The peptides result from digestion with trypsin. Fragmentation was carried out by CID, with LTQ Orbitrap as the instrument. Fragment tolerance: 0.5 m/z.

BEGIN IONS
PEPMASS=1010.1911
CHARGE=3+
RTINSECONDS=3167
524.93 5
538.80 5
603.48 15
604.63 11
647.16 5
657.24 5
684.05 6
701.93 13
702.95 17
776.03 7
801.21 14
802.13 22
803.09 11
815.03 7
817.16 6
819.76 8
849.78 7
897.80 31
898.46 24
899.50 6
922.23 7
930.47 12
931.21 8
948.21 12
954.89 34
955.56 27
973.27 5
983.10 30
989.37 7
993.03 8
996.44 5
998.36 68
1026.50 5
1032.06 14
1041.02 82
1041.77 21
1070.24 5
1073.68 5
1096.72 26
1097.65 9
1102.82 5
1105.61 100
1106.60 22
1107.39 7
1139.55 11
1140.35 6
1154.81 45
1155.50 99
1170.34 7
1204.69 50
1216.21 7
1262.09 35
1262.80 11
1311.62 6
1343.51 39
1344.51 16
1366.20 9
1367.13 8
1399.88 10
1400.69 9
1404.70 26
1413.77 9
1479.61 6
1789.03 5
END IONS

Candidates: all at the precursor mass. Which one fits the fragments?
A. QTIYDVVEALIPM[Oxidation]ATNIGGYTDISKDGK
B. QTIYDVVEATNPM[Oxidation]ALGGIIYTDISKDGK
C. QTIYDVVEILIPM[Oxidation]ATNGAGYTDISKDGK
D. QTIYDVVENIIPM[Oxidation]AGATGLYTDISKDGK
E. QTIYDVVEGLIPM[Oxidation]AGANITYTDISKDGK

Best fit: B
Matches among the b and y ions: 13 for A, 19 for B, 11 for C, 12 for D and 14 for E.

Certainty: 99%
Ion assignments: 684.05 (y13^2), 776.03 (y15^2), 849.78 (y16^2), 897.80 (y17^2), 930.47 (b8-H2O), 954.89 (y18^2), 993.03 (b19-H2O^2), 996.44 (y19-H2O^2), 1026.50 (y9), 1032.06 (y20-H2O^2), 1041.02 (y20^2), 1096.72 (y21-H2O^2), 1105.61 (y21^2), 1139.55 (y10), 1155.50 (y22^2), 1204.69 (y23^2), 1262.09 (y24^2), 1343.51 (y25^2), 1479.61 (y14)